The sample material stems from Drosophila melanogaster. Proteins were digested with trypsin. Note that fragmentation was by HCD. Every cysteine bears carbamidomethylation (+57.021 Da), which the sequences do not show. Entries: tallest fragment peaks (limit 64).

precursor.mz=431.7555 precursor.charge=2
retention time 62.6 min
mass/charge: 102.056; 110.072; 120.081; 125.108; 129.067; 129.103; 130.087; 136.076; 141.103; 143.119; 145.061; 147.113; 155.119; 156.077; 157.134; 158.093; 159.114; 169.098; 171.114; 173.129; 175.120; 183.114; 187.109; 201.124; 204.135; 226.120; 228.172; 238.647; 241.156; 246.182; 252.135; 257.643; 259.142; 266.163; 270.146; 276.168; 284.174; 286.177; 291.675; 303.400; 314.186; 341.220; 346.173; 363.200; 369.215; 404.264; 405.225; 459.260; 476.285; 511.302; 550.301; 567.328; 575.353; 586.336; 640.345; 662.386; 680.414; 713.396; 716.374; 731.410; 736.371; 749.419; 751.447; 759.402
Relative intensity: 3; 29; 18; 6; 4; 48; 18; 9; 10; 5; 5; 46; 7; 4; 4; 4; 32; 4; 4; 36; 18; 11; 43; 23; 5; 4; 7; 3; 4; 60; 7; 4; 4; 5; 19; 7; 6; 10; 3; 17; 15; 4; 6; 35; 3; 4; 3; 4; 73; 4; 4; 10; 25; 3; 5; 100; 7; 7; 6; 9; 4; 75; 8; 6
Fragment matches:
y1-17: 158.093
internal-SV-28: 159.114
internal-SV-18: 169.098
a2: 173.129
y1: 175.120
b2-18: 183.114
internal-SV: 187.109
b2: 201.124
y4^2: 238.647
y2-17: 259.142
b3-18: 270.146
y2: 276.168
y3-17: 346.173
y3: 363.200
b4-18: 369.215
y4-17: 459.260
y4: 476.285
y5: 575.353
y6: 662.386
y7-18: 731.410
y7: 749.419
Top hit: LSSVISTR (prob. 99%)
Modifications: none
Elemental formula: C36H67N11O13
Precursor error: +5.2 ppm
Explained intensity: 55%
Cleavages seen: 7 of 7
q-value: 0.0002
Observed mass: 861.496 Da